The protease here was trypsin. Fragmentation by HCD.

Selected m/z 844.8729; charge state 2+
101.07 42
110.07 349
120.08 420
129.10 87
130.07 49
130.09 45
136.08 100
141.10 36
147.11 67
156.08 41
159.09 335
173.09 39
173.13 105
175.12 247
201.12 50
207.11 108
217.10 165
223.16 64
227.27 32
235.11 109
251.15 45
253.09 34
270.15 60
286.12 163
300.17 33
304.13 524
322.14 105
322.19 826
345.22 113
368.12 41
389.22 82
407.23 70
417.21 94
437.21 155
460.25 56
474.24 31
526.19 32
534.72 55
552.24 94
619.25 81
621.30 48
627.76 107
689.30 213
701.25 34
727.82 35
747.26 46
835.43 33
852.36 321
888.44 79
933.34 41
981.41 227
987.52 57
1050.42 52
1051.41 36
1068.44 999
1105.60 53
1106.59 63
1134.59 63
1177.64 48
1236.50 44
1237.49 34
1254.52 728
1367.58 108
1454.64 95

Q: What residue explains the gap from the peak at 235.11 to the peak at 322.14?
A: A gap of 87.03 fits serine (S), residue mass 87.03.

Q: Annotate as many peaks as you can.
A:
175.12  y1 +R
322.19  y2 +F
437.21  y3 +D
552.24  y4 +D
689.30  y5 +H
852.36  y6 +Y
981.41  y7 +E
1068.44  y8 +S
534.72  y8^2
1254.52  y9 +W
627.76  y9^2
1454.64  y11 +SL
727.82  y11^2
235.11  b2 +FS
322.14  b3 +S
621.30  b5 +LW
1050.42  y8-H2O
1051.41  y8-NH3
1236.50  y9-H2O
1237.49  y9-NH3
619.25  y9-NH3^2
217.10  b2-H2O
304.13  b3-H2O
417.21  b4-H2O
207.11  a2
173.13  int SL-CO
201.12  int SL
253.09  int HD
300.17  int LW
368.12  int HDD
474.24  int SSLW
110.07  imm(H)
120.08  imm(F)
136.08  imm(Y)
159.09  imm(W)

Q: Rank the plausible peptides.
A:
1. FSSLWSEYHDDFR (very high, 99%)